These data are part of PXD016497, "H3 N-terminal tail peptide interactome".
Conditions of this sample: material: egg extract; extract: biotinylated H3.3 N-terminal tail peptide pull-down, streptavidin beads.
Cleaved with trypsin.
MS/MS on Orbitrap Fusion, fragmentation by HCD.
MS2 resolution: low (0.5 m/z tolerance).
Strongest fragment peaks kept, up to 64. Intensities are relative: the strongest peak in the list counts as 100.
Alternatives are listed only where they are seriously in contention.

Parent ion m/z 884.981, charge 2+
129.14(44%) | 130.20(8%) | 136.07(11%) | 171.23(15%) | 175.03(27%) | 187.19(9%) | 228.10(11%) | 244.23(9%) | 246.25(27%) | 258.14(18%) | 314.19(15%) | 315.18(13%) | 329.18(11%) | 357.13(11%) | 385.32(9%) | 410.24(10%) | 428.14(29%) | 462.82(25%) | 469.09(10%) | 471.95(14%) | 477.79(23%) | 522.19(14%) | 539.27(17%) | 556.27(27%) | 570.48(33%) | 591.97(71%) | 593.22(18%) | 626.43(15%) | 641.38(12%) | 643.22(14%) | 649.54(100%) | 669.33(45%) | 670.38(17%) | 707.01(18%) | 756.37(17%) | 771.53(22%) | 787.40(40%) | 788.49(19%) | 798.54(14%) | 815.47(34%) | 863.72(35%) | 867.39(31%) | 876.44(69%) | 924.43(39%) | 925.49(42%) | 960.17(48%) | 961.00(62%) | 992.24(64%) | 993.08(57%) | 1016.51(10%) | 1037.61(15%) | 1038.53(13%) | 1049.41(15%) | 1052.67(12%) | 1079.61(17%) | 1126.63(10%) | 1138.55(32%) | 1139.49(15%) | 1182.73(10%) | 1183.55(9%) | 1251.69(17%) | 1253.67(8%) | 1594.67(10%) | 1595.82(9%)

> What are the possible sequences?
VKEDDLDVVLSPQRR, secure, 99%

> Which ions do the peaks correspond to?
175.03 -> y1 | 556.27 -> y4 | 643.22 -> y5 | 756.37 -> y6 | 428.14 -> y7(2+) | 477.79 -> y8(2+) | 1182.73 -> y10 | 591.97 -> y10(2+) | 649.54 -> y11(2+) | 707.01 -> y12(2+) | 771.53 -> y13(2+) | 228.10 -> b2 | 357.13 -> b3 | 471.95 -> b4 | 815.47 -> b7 | 1126.63 -> b10 | 1594.67 -> b14 | 314.19 -> y2-NH3 | 539.27 -> y4-NH3 | 329.18 -> a3 | 1183.55 -> y10 isotope | 1595.82 -> b14 isotope

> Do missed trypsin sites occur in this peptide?
2, C-terminal to K2 and R14.